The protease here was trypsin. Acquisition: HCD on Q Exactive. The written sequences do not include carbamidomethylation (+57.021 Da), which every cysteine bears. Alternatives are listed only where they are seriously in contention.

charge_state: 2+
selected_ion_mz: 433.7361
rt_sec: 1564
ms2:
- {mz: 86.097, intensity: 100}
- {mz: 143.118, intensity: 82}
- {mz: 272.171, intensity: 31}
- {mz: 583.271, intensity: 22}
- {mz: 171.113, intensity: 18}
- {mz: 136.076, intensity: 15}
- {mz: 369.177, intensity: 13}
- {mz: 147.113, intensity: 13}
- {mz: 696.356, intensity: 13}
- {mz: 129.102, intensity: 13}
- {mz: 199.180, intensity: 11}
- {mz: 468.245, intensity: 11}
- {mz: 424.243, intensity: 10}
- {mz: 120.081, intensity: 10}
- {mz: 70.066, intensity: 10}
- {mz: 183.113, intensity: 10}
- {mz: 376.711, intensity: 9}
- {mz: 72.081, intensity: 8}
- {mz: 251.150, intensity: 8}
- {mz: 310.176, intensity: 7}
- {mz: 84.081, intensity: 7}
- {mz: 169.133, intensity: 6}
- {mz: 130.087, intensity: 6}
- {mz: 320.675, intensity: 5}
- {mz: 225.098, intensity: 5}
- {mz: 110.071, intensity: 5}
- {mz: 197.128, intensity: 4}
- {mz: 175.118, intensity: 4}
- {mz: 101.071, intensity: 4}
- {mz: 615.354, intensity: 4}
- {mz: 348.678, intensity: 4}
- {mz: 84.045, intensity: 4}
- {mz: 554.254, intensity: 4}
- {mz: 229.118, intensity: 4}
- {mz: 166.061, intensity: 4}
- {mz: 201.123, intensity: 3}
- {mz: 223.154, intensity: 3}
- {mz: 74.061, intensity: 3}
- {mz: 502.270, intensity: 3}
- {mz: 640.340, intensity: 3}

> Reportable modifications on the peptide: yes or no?
No modifications to list.

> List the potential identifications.
GLIDGTYK (prob. 99%)

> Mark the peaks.
y1 +K = 147.11 | y2 +Y = 310.18 | y4 +GT = 468.25 | y5 +D = 583.27 | y6 +I = 696.36 | y6(2+) = 348.68 | b2 +GL = 171.11 | y1-H2O = 129.10 | y1-NH3 = 130.09 | a2 = 143.12 | internal ID-CO = 201.12 | internal ID = 229.12 | imm(T) = 74.06 | imm(K-NH3) = 84.08 | imm(L/I) = 86.10 | imm(Y) = 136.08

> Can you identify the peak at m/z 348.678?
m/z 348.678 is y6(2+): the last 6 residues (IDGTYK), charge 2+.

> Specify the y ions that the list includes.
y1, y2, y4, y5 and y6.

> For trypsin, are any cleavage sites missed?
There are none.

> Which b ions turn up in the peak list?
b2.